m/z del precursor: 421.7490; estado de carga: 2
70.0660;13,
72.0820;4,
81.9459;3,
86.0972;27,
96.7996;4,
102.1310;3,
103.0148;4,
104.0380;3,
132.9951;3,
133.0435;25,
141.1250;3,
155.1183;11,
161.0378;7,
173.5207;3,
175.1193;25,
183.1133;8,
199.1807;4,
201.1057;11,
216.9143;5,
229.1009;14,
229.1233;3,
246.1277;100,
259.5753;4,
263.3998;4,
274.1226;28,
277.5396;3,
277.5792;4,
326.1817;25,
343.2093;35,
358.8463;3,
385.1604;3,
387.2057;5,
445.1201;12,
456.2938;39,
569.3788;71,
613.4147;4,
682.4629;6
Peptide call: C(+57.02)LILPAR, probability 99%
Modified residues: carbamidomethylation on C1
Chemical formula: C37H67N11O9S
Monoisotopic mass: 841.4844 Da
Bond coverage: 5 of 6
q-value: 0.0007
Order taken from the database: P5-A6
Peak annotations:
mz,ion
70.0660,Imm-P
86.0972,Imm-L/I
133.0435,a1
175.1193,y1
246.1277,a2
274.1226,b2
326.1817,y3-NH3
343.2093,y3
387.2057,b3
456.2938,y4
569.3788,y5
682.4629,y6

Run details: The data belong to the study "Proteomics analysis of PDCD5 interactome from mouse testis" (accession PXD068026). Origin (species): Mus musculus. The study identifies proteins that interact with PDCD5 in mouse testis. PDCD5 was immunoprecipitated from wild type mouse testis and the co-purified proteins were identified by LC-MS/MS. PDCD5 immunoprecipitation from testis; SDS-PAGE, in-gel reduction, alkylation and trypsin digestion; C18 StageTip cleanup; nano-LC on 25 cm C18 column, 30 min gradient; Q Exactive Plus, HCD, data-dependent acquisition. Experimental condition: material: testis; genotype: wild type; extract: PDCD5 immunoprecipitate. The digesting enzyme was trypsin. Source instrument: Q Exactive Plus. Peaks come from MaxQuant's processed lists, in which most multiply charged fragments are given as 1+.